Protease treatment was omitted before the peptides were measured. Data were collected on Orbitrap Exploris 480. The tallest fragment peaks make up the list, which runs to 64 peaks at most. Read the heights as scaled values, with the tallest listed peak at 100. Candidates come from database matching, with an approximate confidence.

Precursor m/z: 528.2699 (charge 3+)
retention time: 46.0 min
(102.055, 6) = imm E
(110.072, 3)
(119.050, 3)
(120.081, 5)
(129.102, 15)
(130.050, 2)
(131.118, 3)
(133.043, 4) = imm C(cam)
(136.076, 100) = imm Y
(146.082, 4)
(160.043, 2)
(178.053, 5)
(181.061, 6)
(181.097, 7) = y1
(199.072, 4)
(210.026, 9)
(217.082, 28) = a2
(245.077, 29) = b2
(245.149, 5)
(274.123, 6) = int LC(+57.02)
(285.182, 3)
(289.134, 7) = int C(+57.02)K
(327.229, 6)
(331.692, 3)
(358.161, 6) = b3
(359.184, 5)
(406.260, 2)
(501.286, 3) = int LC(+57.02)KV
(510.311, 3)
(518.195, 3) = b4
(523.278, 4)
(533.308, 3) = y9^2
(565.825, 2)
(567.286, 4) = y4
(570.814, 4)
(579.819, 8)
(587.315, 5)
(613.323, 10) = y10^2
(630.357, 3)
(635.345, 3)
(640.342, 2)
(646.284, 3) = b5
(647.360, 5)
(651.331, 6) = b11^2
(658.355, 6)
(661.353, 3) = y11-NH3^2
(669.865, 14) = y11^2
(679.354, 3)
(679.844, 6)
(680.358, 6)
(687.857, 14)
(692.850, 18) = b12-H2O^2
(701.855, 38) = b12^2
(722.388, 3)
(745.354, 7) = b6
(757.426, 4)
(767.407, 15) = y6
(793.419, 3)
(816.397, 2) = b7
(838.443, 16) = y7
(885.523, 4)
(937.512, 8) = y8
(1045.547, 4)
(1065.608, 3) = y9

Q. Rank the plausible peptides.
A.
1) DELC(+57.02)KVASLRETY-(-0.98)	very high

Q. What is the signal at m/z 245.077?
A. Peak m/z 245.077 -> b2: the first 2 residues (DE), charge 1+.

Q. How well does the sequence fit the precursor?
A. The error is +3.6 ppm relative to the theoretical m/z of 528.2680.